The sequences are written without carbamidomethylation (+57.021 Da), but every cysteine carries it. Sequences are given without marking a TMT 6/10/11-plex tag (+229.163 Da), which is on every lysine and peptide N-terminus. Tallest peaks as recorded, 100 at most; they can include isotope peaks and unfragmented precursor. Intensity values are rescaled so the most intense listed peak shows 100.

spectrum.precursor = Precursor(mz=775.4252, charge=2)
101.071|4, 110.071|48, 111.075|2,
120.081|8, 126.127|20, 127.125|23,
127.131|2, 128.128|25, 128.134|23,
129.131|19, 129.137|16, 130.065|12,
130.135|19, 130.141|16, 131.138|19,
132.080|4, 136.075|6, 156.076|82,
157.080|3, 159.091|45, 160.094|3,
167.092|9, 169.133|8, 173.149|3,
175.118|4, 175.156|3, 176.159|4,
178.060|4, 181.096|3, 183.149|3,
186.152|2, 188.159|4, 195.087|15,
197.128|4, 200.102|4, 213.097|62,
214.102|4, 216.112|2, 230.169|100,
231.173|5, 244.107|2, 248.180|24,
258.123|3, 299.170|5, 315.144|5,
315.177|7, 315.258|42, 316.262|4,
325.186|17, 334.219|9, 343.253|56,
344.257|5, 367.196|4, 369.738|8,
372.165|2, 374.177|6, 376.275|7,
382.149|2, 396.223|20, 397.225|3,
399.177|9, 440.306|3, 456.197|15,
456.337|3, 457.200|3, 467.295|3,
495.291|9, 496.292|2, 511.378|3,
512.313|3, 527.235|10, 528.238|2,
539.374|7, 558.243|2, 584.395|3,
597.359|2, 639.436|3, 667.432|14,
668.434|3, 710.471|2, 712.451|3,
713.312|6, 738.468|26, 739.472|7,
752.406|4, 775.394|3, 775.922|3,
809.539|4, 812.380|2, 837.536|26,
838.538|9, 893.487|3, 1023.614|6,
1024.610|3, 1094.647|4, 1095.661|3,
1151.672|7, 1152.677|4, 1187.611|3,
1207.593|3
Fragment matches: 156.08 -> y1; 213.10 -> y2; 399.18 -> y3; 456.20 -> y4; 527.24 -> y5; 713.31 -> y6; 812.38 -> y7; 1207.59 -> y11; 343.25 -> b1; 440.31 -> b2; 539.37 -> b3; 667.43 -> b4; 738.47 -> b5; 837.54 -> b6; 1023.61 -> b7; 1094.65 -> b8; 1151.67 -> b9; 195.09 -> y2-18; 315.26 -> a1; 511.38 -> a3; 639.44 -> a4; 710.47 -> a5; 809.54 -> a6; 169.13 -> int PV-28; 197.13 -> int PV; 200.10 -> int QA; 216.11 -> int GW-28; 244.11 -> int GW; 258.12 -> int WA; 299.17 -> int VQA; 315.14 -> int WAG; 325.19 -> int PVQ; 372.17 -> int AGWG; 396.22 -> int PVQA; 495.29 -> int PVQAV; 101.07 -> imm(Q); 110.07 -> imm(H); 159.09 -> imm(W); 230.17 -> tag ion; 126.13 -> reporter ion; 127.13 -> reporter ion; 127.13 -> reporter ion; 128.13 -> reporter ion; 128.13 -> reporter ion; 129.13 -> reporter ion; 129.14 -> reporter ion; 130.14 -> reporter ion; 130.14 -> reporter ion; 131.14 -> reporter ion; 111.08 -> imm(H) isotope; 157.08 -> y1 isotope; 160.09 -> imm(W) isotope; 214.10 -> y2 isotope; 231.17 -> tag ion isotope; 316.26 -> a1 isotope; 344.26 -> b1 isotope; 397.23 -> int PVQA isotope; 457.20 -> y4 isotope; 496.29 -> int PVQAV isotope; 528.24 -> y5 isotope; 668.43 -> b4 isotope; 739.47 -> b5 isotope; 838.54 -> b6 isotope; 1024.61 -> b7 isotope; 1152.68 -> b9 isotope
Suggested sequence: IPVQAVWAGWGH - confident
Chemical formula: C72[13C]4H109N18[15N]O16 | Theoretical neutral mass: 1548.8404 Da | Precursor mass error: -3.0 ppm | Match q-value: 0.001 | Cleavage: one end was not made by the enzyme | Order taken from the database: none

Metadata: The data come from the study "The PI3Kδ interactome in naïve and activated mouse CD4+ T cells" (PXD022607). The sample originates from Mus musculus. Recorded for this sample: material: CD4+ T cell blasts; extract: streptavidin affinity purification; mixed: p110δ-AviTag vs control pull-down, unstimulated vs TCR-stimulated. Digestion: trypsin. The instrument was Q Exactive Plus, and the fragmentation method was HCD.